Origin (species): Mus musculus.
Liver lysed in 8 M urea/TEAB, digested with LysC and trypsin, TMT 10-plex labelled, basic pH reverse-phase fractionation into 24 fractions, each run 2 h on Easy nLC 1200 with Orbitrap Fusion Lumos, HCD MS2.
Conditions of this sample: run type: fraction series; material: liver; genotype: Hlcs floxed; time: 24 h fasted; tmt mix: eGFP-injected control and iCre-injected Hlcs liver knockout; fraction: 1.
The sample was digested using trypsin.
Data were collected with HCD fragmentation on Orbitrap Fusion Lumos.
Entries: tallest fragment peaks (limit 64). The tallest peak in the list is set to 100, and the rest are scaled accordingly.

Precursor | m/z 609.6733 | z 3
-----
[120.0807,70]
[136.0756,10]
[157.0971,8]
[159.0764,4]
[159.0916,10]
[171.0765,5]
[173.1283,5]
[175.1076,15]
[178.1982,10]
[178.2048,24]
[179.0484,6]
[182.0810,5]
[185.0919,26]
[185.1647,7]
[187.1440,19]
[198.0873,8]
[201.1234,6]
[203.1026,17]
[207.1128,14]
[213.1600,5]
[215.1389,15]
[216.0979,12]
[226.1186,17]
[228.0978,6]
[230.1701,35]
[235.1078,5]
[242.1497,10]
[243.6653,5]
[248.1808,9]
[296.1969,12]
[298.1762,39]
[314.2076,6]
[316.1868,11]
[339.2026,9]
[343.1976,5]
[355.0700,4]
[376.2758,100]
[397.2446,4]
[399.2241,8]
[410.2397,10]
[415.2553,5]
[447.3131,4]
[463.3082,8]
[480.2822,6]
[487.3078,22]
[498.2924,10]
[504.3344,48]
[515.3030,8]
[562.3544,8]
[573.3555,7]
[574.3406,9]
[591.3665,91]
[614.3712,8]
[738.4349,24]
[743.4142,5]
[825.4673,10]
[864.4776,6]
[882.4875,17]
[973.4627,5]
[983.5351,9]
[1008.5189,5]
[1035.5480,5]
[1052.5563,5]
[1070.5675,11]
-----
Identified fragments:
m/z 376.2758: y1 +K[TMT6plex]
m/z 504.3344: y2 +Q
m/z 591.3665: y3 +S
m/z 738.4349: y4 +F
m/z 825.4673: y5 +S
m/z 882.4875: y6 +G
m/z 983.5351: y7 +T
m/z 1070.5675: y8 +S
m/z 203.1026: b2 +TT
m/z 316.1868: b3 +L
m/z 415.2553: b4 +V
m/z 487.3078: y2-NH3
m/z 573.3555: y3-H2O
m/z 574.3406: y3-NH3
m/z 864.4776: y6-H2O
m/z 1052.5563: y8-H2O
m/z 185.0919: b2-H2O
m/z 298.1762: b3-H2O
m/z 397.2446: b4-H2O
m/z 498.2924: b5-H2O
m/z 175.1076: a2
m/z 159.0764: int TG
m/z 173.1283: int VT-CO
m/z 185.1647: int LV-CO
m/z 187.1440: int TL-CO
m/z 198.0873: int QS-H2O
m/z 201.1234: int VT
m/z 207.1128: int SF-CO
m/z 213.1600: int LV
m/z 215.1389: int TL
m/z 216.0979: int QS
m/z 235.1078: int SF
m/z 242.1497: int IQ
m/z 296.1969: int TLV-H2O
m/z 314.2076: int TLV
m/z 343.1976: int TIQ
m/z 120.0807: imm. F
m/z 230.1701: tag ion
Proposed sequence: TTLVTIQSTGSFSQK[TMT6plex] (99%)
Theoretical neutral mass: 1825.9988 Da; Precursor error: -0.4 ppm; Backbone bonds with an ion: 11 of 14; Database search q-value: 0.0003; Precursor neutral mass: 1825.998 Da; Order not fixed by the main ion series: T5-Q7